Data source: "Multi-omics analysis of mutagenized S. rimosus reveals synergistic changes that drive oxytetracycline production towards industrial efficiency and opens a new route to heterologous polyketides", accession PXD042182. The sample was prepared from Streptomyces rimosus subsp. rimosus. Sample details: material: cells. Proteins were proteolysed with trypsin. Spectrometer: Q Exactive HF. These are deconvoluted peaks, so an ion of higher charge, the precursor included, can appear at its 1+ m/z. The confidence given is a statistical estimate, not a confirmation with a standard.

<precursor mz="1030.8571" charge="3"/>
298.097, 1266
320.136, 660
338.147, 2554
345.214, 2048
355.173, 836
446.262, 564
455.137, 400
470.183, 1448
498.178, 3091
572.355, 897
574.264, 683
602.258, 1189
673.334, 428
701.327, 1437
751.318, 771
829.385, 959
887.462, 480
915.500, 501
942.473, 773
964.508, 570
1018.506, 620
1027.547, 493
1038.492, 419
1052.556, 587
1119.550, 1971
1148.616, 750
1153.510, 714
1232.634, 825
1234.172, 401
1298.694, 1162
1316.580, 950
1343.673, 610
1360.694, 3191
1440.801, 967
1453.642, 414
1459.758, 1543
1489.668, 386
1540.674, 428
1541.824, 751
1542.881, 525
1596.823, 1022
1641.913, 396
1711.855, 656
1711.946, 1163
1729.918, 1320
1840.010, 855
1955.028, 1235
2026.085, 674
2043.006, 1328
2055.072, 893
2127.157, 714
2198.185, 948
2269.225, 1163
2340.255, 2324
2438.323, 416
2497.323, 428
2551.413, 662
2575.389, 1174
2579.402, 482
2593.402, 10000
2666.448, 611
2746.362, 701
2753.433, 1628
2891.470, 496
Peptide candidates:
1) AEHC(+57.02)PGVAAATWQAVTGQALRPVC(+57.02)ITPTK, probability 0.99
Mods: carbamidomethylation on C4 and carbamidomethylation on C24; Chemical formula: C134H216N40O40S2; Precursor error: -1.4 ppm; Share of listed intensity explained: 50%; Bonds covered: 13 of 28; Observed mass: 3089.549 Da; Order taken from the database: A1-H3, P5-V7, A14-T16, G17-R21, P22-I25, P27-K29
Identified fragments: 298.097 int. HC(+57.02); 320.136 b3-H2O; 338.147 b3; 345.214 y3; 446.262 y4; 470.183 a4; 498.178 b4; 751.318 b7; 915.500 y8; 1440.801 y13; 1711.946 y16; 1840.010 y17; 2026.085 y18; 2127.157 y19; 2198.185 y20; 2269.225 y21; 2340.255 y22; 2575.389 y25-H2O; 2593.402 y25; 2746.362 b26; 2753.433 y26